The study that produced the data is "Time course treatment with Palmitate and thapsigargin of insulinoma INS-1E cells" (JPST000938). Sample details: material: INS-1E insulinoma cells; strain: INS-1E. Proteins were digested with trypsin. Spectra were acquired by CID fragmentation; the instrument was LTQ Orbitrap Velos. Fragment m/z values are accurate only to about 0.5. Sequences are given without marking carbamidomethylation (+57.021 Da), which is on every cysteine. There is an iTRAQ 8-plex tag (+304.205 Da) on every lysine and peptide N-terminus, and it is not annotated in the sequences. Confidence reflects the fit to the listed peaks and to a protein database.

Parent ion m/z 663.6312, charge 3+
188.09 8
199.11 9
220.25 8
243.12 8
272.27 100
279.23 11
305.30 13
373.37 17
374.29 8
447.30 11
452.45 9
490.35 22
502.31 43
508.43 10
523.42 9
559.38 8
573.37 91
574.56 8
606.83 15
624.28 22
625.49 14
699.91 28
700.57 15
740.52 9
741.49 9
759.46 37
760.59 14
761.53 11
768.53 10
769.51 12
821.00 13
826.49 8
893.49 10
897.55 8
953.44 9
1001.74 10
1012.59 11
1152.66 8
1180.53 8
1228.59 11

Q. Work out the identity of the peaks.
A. {"272.27": "y2", "490.35": "b2", "502.31": "y4", "573.37": "y5", "574.56": "y5 iso1", "606.83": "b8-H2O 2+", "699.91": "b10-H2O 2+", "741.49": "y13-H2O 2+ or y7-H2O", "759.46": "y7", "760.59": "y7 iso1", "768.53": "b4", "897.55": "b5"}

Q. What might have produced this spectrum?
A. GQYDEM[Oxidation]GESVADDPR
Confidence: 99%

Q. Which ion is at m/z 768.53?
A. The signal at m/z 768.53 corresponds to b4, namely the first 4 residues (GQYD), charge 1+.

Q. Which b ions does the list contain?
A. b2, b4 and b5.